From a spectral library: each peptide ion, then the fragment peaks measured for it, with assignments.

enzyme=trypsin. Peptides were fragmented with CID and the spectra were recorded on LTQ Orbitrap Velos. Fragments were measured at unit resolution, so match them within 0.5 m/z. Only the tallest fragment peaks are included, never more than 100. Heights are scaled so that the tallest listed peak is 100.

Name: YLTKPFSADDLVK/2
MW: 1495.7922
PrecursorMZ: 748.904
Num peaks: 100
230.14 4
249.13 4 a2
277.09 3 b2
363.07 2
378.18 6 b3
474.24 7 y4
476.31 2
488.35 4 b4-H2O
496.37 3
502.23 2
506.38 2
560.43 10 y10++
561.35 2
563.28 2
583.40 2
589.22 2 y5
601.51 4
602.49 2
603.45 2
604.33 4
611.00 15 y11++
612.42 4
617.44 2
622.81 3
631.89 8
633.50 2
649.12 3
650.16 2
660.49 2
666.72 2
667.64 6
672.91 2
674.18 3
685.19 4
690.33 7
692.53 2
704.52 2
710.35 2
712.43 4
717.16 3
720.49 2
721.53 4
726.63 4
727.36 3
730.45 8
731.40 8
732.33 3
733.42 2
736.15 3
739.19 6
740.07 16 precursor-H2O++
804.01 2
805.37 8
807.34 2
810.40 4
837.45 2 b7
838.77 2
839.58 2
845.44 3
875.61 3
881.58 3
882.74 14
883.63 6
894.47 3 y8
913.46 2
914.41 2
923.40 3
927.24 3
932.17 7
933.10 3
934.37 5
935.41 2
937.77 2
973.47 2 y9-H2O
984.48 2
985.68 2
990.80 5
991.52 100 y9
992.53 40 y9 isotope
997.79 22
998.70 8
1008.89 3
1013.93 2
1021.51 10
1022.47 4
1023.50 6 b9
1024.54 3 b9 isotope
1119.62 6 y10
1120.56 2
1134.45 6
1135.48 2
1138.63 6 b10
1139.63 3 b10 isotope
1220.74 8 y11
1221.72 3 y11 isotope
1251.72 5 b11
1252.64 2 b11 isotope
1332.71 2 b12-H2O
1350.66 9 b12
1351.74 7 b12 isotope
Confidence in the match: 0.99

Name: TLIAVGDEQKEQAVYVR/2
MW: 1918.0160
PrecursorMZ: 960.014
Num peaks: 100
328.08 6
373.15 6
385.19 5
399.14 5
437.28 31 y3
438.26 4 y3 isotope
470.27 6 a5
472.53 4
473.23 5
487.32 5
498.26 6 b5
536.32 16 y4
537.36 9
586.35 4
607.41 20 y5
608.39 10 y5 isotope
613.39 4
711.48 31 y12++
712.33 5
735.43 31 y6
736.45 9 y6 isotope
752.34 6
760.87 29 y13++
761.54 26
770.83 4
778.55 4
782.50 5
787.83 7
790.50 7
796.63 75 y14++
797.48 23
844.76 7
846.32 5
852.91 45 y15++
853.67 42
864.43 40 y7
865.49 13 y7 isotope
898.55 4
909.70 6
910.41 4 b9-NH3
911.35 5
914.27 4
915.31 7
916.48 4
927.75 8
930.63 4
938.35 27
941.66 7
942.54 21
943.76 17
948.23 5
949.34 5
951.48 19
967.97 4
969.64 5
985.52 9
992.64 24 y8
993.55 15 y8 isotope
1055.61 5 b10
1103.76 8
1120.65 25 y9
1121.73 22 y9 isotope
1122.74 7
1148.47 6
1149.86 4
1154.60 4
1156.68 4 a11
1166.55 5 b11-H2O
1184.70 16 b11
1185.74 10 b11 isotope
1232.72 6 y10-NH3
1249.72 40 y10
1250.76 19 y10 isotope
1251.65 7
1268.66 4
1312.75 12 b12
1313.75 7 b12 isotope
1346.86 6
1364.80 20 y11
1365.72 17
1383.73 8 b13
1384.84 6 b13 isotope
1403.83 5
1404.82 9
1405.73 4
1421.78 100 y12
1422.73 64 y12 isotope
1423.79 26
1424.82 4
1482.81 14 b14
1483.89 9 b14 isotope
1520.77 24 y13
1521.81 21 y13 isotope
1522.78 6
1591.84 23 y14
1592.92 16 y14 isotope
1593.92 5
1646.74 4
1745.00 9 b16
1745.94 12
Confidence in the match: 0.99